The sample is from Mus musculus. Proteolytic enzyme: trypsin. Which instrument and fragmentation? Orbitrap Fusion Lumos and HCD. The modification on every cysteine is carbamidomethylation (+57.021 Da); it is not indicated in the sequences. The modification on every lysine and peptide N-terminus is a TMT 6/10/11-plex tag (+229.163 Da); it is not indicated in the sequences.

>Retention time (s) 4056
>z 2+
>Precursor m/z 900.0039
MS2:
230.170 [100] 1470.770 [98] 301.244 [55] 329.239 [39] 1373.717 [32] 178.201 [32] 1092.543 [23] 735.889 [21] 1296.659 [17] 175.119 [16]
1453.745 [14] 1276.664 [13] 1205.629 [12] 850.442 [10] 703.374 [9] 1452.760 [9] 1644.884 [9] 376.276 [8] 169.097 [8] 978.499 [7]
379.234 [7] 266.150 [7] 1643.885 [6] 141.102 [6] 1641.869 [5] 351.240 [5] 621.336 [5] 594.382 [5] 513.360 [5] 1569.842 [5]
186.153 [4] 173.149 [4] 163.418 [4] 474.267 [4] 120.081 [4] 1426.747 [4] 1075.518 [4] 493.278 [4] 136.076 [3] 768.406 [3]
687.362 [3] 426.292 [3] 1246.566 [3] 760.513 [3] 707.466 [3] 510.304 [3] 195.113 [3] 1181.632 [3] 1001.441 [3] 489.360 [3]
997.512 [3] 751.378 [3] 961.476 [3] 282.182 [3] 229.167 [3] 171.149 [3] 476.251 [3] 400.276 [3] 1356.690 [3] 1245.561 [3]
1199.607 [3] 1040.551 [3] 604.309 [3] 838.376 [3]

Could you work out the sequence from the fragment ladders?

The precursor sits at m/z 900.0039 with charge 2+, so the neutral mass is 1797.993 Da.

Start at 19.018 (water plus a proton) and follow the y series from the C-terminus:
y1 175.119: +156.101 = R
y? 474.267: +299.148 = a gap, perhaps L/I + W
y? 703.374: +229.107 = a gap, perhaps Q + T
y? 850.442: +147.068 = F
y? 978.499: +128.057 = Q
y? 1092.543: +114.044 = N
y? 1205.629: +113.086 = L/I
y? 1276.664: +71.035 = A
y? 1373.717: +97.053 = P
y? 1470.770: +97.053 = P
End of the y ladder to MH+: 328.23 = V with the terminal +229.16

Stepping through the b ions from the N-terminus, beginning from a proton (1.007):
b1 329.239: +328.232 = V with the terminal +229.16
b2 426.292: +97.053 = P
b4 594.382: +168.090 = a gap, perhaps A + P
b5 707.466: +113.084 = L/I

These steps get as far as VPPALNQF[229.107 Da][299.148 Da]R, leaving the gaps open. Any L could be I.

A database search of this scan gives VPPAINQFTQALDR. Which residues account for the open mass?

TQ accounts for the 229.107 gap (calc. 229.106).
ALD accounts for the 299.148 gap (calc. 299.148).
Its calculated mass is 1797.994 Da, and the precursor gives 1797.993.

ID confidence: 0.99
Labelled peaks: Imm-F at 120.081, PA-CO internal at 141.102, PA internal at 169.097, y1 at 175.119, PP internal at 195.113, intact tag at 230.170, PPA internal at 266.150, PAI internal at 282.182, a1 at 301.244, b1 at 329.239, PPAI internal at 379.234, b2 at 426.292, y4 at 474.267, PPAIN internal at 493.278, b4 at 594.382, PPAINQ internal at 621.336, y12++ at 687.362, y6 at 703.374, b5 at 707.466, y13++ at 735.889, y7 at 850.442, y8-NH3 at 961.476, y8 at 978.499, y9-NH3 at 1075.518, y9 at 1092.543, y10 at 1205.629, y11 at 1276.664, y12-NH3 at 1356.690, y12 at 1373.717, y13-H2O at 1452.760, y13-NH3 at 1453.745, y13 at 1470.770